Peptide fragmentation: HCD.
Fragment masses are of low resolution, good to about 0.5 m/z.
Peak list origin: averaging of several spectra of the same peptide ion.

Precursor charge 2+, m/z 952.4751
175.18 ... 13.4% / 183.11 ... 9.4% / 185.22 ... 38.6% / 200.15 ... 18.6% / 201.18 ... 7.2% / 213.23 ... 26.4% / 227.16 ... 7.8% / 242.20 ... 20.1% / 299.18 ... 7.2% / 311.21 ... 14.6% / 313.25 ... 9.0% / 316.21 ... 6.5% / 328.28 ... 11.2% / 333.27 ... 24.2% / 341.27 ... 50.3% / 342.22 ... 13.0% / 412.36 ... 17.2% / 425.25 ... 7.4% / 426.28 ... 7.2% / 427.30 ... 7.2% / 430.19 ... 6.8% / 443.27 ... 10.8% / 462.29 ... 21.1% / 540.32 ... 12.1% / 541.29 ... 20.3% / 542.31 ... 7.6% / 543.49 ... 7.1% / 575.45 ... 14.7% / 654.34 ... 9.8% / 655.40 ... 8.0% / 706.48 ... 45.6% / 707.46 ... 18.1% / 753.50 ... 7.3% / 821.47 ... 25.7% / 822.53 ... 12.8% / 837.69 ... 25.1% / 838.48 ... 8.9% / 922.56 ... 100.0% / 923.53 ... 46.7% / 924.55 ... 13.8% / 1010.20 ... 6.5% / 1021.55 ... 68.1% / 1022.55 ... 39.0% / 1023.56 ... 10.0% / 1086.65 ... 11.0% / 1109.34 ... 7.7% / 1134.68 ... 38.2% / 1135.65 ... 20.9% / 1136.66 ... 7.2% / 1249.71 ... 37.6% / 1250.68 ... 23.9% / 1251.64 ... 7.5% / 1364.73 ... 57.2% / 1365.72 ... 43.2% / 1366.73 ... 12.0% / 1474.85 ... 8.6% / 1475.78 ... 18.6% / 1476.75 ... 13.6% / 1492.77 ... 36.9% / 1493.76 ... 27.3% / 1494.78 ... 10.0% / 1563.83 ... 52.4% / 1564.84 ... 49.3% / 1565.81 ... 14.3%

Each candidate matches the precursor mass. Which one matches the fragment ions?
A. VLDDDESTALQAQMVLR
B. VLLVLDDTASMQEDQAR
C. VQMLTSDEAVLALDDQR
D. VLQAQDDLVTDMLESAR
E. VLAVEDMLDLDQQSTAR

Option D.

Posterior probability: 99%
Peak identities:
| m/z | ion |
|---|---|
| 922.56 | y8 |
| 1021.55 | y9 |
| 1364.73 | y12 |
| 1563.83 | y14 |
| 341.27 | b3 |
| 1564.84 | y14 isotope |
| 923.53 | y8 isotope |
| 706.48 | y6 |
| 1365.72 | y12 isotope |
| 1022.55 | y9 isotope |
| 185.22 | a2 |
| 1134.68 | y10 |
| 1249.71 | y11 |
| 1492.77 | y13 |
| 1493.76 | y13 isotope |
| 213.23 | b2 |
| 821.47 | y7 |
| 837.69 | y15-H2O++ |
| 333.27 | y3 |
| 1250.68 | y11 isotope |
| 462.29 | y4 |
| 1135.65 | y10 isotope |
| 1475.78 | y13-NH3 |
| 707.46 | y6 isotope |
| 412.36 | b4 |
| 575.45 | y5 |
| 1476.75 | y13-NH3 isotope |
| 175.18 | y1 |
| 822.53 | y7 isotope |
| 540.32 | b5 |
| 313.25 | a3 |
| 1474.85 | y13-H2O |
| 655.40 | b6 |
| 753.50 | b7-NH3 |
| 316.21 | y3-NH3 |